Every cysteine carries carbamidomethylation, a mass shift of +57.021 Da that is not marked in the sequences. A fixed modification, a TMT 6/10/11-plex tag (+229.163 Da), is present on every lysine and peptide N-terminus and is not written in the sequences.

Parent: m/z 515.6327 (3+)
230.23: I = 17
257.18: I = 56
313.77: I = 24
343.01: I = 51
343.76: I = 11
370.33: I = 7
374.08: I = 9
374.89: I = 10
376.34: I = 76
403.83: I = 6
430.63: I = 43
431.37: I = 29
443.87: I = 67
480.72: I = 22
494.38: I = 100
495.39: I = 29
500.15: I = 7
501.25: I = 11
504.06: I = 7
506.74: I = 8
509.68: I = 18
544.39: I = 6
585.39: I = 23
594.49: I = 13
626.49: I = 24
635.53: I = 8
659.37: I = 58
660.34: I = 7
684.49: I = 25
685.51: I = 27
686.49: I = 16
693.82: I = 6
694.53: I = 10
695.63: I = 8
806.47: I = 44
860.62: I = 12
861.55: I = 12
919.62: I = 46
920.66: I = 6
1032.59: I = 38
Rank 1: QGEDFLLHK - almost certain, 99%
Modifications: only the fixed ones | Bonds covered: 7 of 8
Ion assignments: y2^2 = 257.18 | y3^2 = 313.77 | y4^2 = 370.33 | y1 = 376.34 | b5^2 = 403.83 | y5^2 = 443.87 | y6^2 = 501.25 | parent-18^3 = 509.68 | b3 = 544.39 | b8^2 or y8-18^2 = 585.39 | y8^2 = 594.49 | y3 = 626.49 | b4 = 659.37 | b4 iso1 = 660.34 | b5 = 806.47 | b6 = 919.62 | b6 iso1 = 920.66 | b7 = 1032.59

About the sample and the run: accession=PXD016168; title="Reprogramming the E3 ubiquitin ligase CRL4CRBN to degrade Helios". The biological source of the sample is Homo sapiens. Recorded for this sample: run type: fraction series; strain: Jurkat; material: cells; health: T-cell acute lymphoblastic leukemia cell line; time: 4 hours; tmt channels: vehicle (DMSO) x3, ALV1 1 µM, ALV2 1 µM; fraction: 20. Digestion of the proteins employed trypsin. The instrument was Orbitrap Fusion Lumos, and the fragmentation method was CID. Fragment m/z values are accurate only to about 0.5.